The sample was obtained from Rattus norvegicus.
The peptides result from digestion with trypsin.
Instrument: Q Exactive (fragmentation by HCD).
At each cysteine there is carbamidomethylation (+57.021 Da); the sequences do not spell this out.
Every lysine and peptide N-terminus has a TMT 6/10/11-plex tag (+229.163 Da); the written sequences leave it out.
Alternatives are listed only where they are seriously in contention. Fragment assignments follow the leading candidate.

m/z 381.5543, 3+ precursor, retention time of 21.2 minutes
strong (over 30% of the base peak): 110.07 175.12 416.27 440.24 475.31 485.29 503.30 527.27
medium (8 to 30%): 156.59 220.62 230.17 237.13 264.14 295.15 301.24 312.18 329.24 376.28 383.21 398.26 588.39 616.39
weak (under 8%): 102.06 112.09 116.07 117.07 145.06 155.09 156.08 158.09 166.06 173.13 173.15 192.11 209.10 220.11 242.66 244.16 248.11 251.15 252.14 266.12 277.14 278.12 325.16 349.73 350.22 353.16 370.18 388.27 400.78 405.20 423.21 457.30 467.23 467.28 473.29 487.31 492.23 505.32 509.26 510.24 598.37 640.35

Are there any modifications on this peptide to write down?
No reportable modification.

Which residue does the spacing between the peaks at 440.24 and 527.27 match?
A residue mass of 87.03, that of serine (S), matches the observed gap of 87.03.

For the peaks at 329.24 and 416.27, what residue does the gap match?
For a gap of 87.03, the match is serine (S), with residue mass 87.03.

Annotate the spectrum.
[(175.12, "y1 +R"), (312.18, "y2 +H"), (156.59, "y2²⁺"), (383.21, "y3 +A"), (192.11, "y3²⁺"), (440.24, "y4 +G"), (220.62, "y4²⁺"), (527.27, "y5 +S"), (264.14, "y5²⁺"), (640.35, "y6 +L"), (329.24, "b1 +V"), (416.27, "b2 +S"), (503.30, "b3 +S"), (616.39, "b4 +L"), (158.09, "y1-NH3"), (295.15, "y2-NH3"), (423.21, "y4-NH3"), (509.26, "y5-H2O"), (510.24, "y5-NH3"), (398.26, "b2-H2O"), (485.29, "b3-H2O"), (598.37, "b4-H2O"), (301.24, "a1"), (388.27, "a2"), (475.31, "a3"), (588.39, "a4"), (117.07, "internal-SG-CO"), (145.06, "internal-SG"), (209.10, "internal-AH"), (266.12, "internal-GAH"), (353.16, "internal-SGAH"), (110.07, "immonium H"), (112.09, "immonium R-NH3"), (230.17, "intact tag")]

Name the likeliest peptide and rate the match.
  VSSLSGAHR, probability 0.99